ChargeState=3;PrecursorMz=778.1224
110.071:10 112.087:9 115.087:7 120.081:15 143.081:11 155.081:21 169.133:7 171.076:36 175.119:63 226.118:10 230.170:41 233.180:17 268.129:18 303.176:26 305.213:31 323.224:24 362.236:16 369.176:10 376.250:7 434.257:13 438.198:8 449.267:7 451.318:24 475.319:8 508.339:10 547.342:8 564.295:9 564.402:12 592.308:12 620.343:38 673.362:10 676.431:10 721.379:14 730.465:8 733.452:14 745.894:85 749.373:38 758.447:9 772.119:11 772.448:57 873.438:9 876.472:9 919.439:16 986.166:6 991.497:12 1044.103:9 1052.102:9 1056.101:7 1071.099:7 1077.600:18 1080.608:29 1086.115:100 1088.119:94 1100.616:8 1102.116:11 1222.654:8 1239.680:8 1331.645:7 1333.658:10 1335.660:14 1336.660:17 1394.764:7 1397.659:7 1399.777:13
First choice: (tmtpro)-QK(tmtpro)VEPLRAELQEGAR
Confidence in the match: very likely
Modifications: a TMTpro tag on the N-terminus and a TMTpro tag on K2
Elemental formula: C89[13C]14H176N26[15N]4O30
Error: -2.8 ppm
Intensity explained: 24%
Bond coverage: 6 of 14
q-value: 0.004
Taxon: Homo sapiens
Measured neutral mass: 2331.345 Da
Ions assigned: 112.087 is imm. R-NH3, 175.119 is y1, 303.176 is y3, 305.213 is cleaved tag, 547.342 is b4^2, 620.343 is y11^2, 673.362 is y6, 730.465 is b7^2, 772.119 is parent-H2O^3, 772.448 is parent-NH3^3, 873.438 is y8, 1044.103 is b13^2, 1222.654 is y11-NH3, 1239.680 is y11

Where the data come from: Species sampled: Homo sapiens. Proteolysis: trypsin. These are HCD spectra acquired on Orbitrap Exploris 480.